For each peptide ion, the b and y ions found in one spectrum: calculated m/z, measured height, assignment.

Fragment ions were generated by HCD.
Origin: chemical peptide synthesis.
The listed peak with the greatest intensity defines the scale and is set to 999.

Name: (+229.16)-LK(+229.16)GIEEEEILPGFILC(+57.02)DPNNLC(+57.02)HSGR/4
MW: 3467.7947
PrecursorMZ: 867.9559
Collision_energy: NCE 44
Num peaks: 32
175.119 30 y(1)
232.140 30 y(2)
319.172 60 y(3)
343.254 30 b(1)
350.760 20 b(2)++
379.270 20 b(3)++
435.812 50 b(4)++
456.231 60 y(4)
500.334 110 b(5)++
527.746 10 y(9)++
564.855 180 b(6)++
616.262 80 y(5)
629.376 350 b(7)++
693.898 999 b(8)++
700.512 30 b(2)
729.346 30 y(6)
750.440 270 b(9)++
757.534 20 b(3)
806.982 80 b(10)++
843.389 40 y(7)
870.618 20 b(4)
957.432 30 y(8)
999.660 30 b(5)
1054.485 350 y(9)
1128.703 20 b(6)
1169.512 20 y(10)
1257.745 50 b(7)
1329.542 30 y(11)
1386.788 130 b(8)
1442.626 20 y(12)
1499.872 40 b(9)
1612.956 20 b(10)

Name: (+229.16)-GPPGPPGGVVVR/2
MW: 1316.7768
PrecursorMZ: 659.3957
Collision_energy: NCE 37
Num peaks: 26
175.119 689 y(1)
274.187 60 y(2)
287.192 999 b(1)
342.214 40 y(7)++
373.256 50 y(3)
384.244 280 b(2)
390.740 300 y(8)++
419.251 20 y(9)++
467.777 190 y(10)++
472.324 20 y(4)
481.297 20 b(3)
516.303 839 y(11)++
529.346 50 y(5)
538.319 599 b(4)
586.367 50 y(6)
635.371 60 b(5)
683.420 220 y(7)
780.473 280 y(8)
789.446 40 b(7)
837.494 250 y(9)
846.467 280 b(8)
934.547 500 y(10)
945.536 320 b(9)
1031.600 470 y(11)
1044.604 200 b(10)
1143.672 160 b(11)

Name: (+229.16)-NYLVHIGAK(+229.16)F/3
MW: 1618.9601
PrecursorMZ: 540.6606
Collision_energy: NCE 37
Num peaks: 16
166.086 20 y(1)
344.213 60 b(1)
428.748 140 b(5)++
451.276 40 y(6)++
485.290 10 b(6)++
507.276 370 b(2)
513.800 20 b(7)++
523.344 110 y(2)
549.319 10 b(8)++
594.381 100 y(3)
620.361 729 b(3)
651.403 839 y(4)
719.429 999 b(4)
764.487 340 y(5)
856.488 60 b(5)
901.546 50 y(6)

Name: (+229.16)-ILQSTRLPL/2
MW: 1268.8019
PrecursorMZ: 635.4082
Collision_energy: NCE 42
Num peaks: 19
132.102 20 y(1)
229.155 999 y(2)
342.239 170 y(3)
343.254 819 b(1)
407.743 20 y(7)++
456.338 430 b(2)
464.793 859 b(6)++
498.340 60 y(4)
521.335 60 b(7)++
569.861 50 b(8)++
584.397 420 b(3)
599.388 80 y(5)
671.429 240 b(4)
686.420 130 y(6)
772.477 170 b(5)
814.478 220 y(7)
927.562 460 y(8)
928.578 200 b(6)
1041.662 80 b(7)

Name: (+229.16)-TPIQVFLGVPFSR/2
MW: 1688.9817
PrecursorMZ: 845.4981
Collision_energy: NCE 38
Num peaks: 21
175.119 170 y(1)
262.151 40 y(2)
331.218 999 b(1)
506.272 290 y(4)
541.355 100 b(3)
605.341 30 y(5)
662.362 140 y(6)
669.413 180 b(4)
680.393 10 y(12)++
768.482 130 b(5)
775.446 90 y(7)
915.550 80 b(6)
922.515 170 y(8)
1021.583 110 y(9)
1028.634 40 b(7)
1085.656 100 b(8)
1149.641 100 y(10)
1184.724 60 b(9)
1262.726 30 y(11)
1359.778 470 y(12)
1515.877 10 b(12)

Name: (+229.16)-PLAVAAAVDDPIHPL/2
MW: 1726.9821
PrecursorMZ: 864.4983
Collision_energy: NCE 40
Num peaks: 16
229.155 589 y(2)
327.223 30 b(1)
366.214 140 y(3)
440.307 470 b(2)
511.344 999 b(3)
576.350 40 y(5)
610.413 829 b(4)
681.450 899 b(5)
701.390 60 y(14)++
752.487 869 b(6)
823.524 739 b(7)
922.592 160 b(8)
1037.619 160 b(9)
1152.646 440 b(10)
1249.699 40 b(11)
1362.783 20 b(12)

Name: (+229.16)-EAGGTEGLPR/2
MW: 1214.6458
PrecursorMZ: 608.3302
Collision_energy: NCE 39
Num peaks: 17
175.119 415 y(1)
272.172 483 y(2)
359.213 674 b(1)
385.256 45 y(3)
430.250 247 b(2)
442.277 932 y(4)
487.271 112 b(3)
544.293 157 b(4)
571.320 67 y(5)
645.341 292 b(5)
672.367 34 y(6)
729.389 67 y(7)
774.383 404 b(6)
786.410 258 y(8)
831.405 999 b(7)
857.448 573 y(9)
944.489 528 b(8)

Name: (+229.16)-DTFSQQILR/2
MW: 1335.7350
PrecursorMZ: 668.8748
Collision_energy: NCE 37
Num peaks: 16
175.119 999 y(1)
288.203 130 y(2)
345.197 509 b(1)
401.287 80 y(3)
446.245 250 b(2)
529.346 80 y(4)
593.313 470 b(3)
657.404 70 y(5)
680.345 340 b(4)
744.436 160 y(6)
808.404 440 b(5)
891.505 170 y(7)
936.462 679 b(6)
992.552 599 y(8)
1049.547 190 b(7)
1162.631 120 b(8)

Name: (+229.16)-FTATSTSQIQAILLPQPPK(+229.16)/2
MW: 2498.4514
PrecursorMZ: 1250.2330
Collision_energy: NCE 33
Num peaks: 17
376.276 230 y(1)
377.239 40 b(1)
473.328 50 y(2)
549.323 60 b(3)
570.381 999 y(3)
650.371 80 b(4)
795.493 749 y(5)
838.451 50 b(6)
908.577 190 y(6)
1021.661 90 y(7)
1053.541 120 b(8)
1166.625 150 b(9)
1294.684 110 b(10)
1365.721 90 b(11)
1478.805 130 b(12)
1591.889 80 b(13)
1704.973 90 b(14)

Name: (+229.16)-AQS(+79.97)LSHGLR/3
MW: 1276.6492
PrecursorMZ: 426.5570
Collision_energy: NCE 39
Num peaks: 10
175.119 450 y(1)
241.645 559 y(4)++
285.161 100 y(5)++
288.203 100 y(2)
301.207 450 b(1)
345.224 999 y(3)
429.266 330 b(2)
482.283 460 y(4)
569.315 509 y(5)
682.399 30 y(6)

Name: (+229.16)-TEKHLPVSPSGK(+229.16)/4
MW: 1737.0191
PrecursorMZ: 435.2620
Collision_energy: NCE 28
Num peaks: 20
188.642 10 y(1)++
217.152 50 y(2)++
294.681 10 b(3)++
309.195 430 y(4)++
352.711 30 y(5)++
363.211 210 b(4)++
374.555 70 b(8)+++
376.276 210 y(1)
406.906 60 b(9)+++
419.753 999 b(5)++
433.297 809 y(2)
468.279 160 b(6)++
517.813 360 b(7)++
520.329 589 y(3)
561.329 689 b(8)++
588.355 60 b(3)
617.382 70 y(4)
653.372 20 b(10)++
725.414 60 b(4)
838.498 190 b(5)

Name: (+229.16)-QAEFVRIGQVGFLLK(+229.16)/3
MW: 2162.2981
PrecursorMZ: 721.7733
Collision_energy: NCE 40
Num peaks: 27
120.081 316 immonium F
358.229 316 b(1)
376.276 999 y(1)
429.266 117 b(2)
480.777 133 b(6)++
489.360 466 y(2)
558.308 316 b(3)
565.830 33 b(8)++
602.444 183 y(3)
629.859 83 b(9)++
679.393 50 b(10)++
705.377 416 b(4)
707.904 150 b(11)++
749.512 83 y(4)
781.438 283 b(12)++
803.506 100 y(12)++
804.445 183 b(5)
806.534 383 y(5)
837.980 183 b(13)++
868.027 67 y(13)++
894.522 83 b(14)++
903.546 250 y(14)++
905.602 133 y(6)
1033.661 33 y(7)
1090.682 150 y(8)
1130.652 50 b(8)
1203.766 83 y(9)